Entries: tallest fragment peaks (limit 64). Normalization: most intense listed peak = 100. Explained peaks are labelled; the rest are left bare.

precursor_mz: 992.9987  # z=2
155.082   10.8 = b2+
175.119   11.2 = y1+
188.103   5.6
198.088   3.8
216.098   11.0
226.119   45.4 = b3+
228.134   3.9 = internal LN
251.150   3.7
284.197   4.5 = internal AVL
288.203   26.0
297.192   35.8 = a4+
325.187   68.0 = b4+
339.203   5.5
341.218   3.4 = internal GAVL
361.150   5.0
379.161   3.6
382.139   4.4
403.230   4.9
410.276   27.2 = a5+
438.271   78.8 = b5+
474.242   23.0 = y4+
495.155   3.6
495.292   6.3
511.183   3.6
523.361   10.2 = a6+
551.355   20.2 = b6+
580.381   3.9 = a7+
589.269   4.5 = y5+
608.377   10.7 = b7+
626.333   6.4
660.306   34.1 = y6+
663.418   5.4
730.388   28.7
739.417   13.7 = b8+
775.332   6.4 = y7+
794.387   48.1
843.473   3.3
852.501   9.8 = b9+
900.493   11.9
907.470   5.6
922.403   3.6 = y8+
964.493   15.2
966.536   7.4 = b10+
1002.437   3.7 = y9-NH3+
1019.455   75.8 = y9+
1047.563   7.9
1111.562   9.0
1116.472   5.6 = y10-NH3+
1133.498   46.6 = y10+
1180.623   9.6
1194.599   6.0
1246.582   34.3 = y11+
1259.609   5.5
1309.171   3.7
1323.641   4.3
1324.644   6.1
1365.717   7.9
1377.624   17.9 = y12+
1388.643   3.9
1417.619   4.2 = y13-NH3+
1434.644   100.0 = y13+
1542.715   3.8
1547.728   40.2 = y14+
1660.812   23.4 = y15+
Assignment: PGAVLIGMLNPFDADNNAR
ID confidence: 99%
Molecular formula: C86H137N25O27S
Monoisotopic mass: 1983.9836 Da
Precursor error: -0.4 ppm
Intensity explained: 74%
Bond coverage: 15 of 18
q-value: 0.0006
From protein: NAD(P) transhydrogenase subunit alpha part 1 (pntAa3, Q0K718)
Position in protein: 85-103
Species: Cupriavidus necator
Neutral mass: 1983.983 Da
Order taken from the database: P1-G2, N16-A18

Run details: Species sampled: Cupriavidus necator H16. Experimental condition: strain: H16 (DSM 428); genome: GCA_000009285.2; material: whole cells; setting: chemostat steady state; medium: minimal medium, ammonium limitation (fructose carbon source); dilution rate: 0.25 per hour. Digestion enzyme: trypsin. MS/MS on Q Exactive HF, fragmentation by HCD.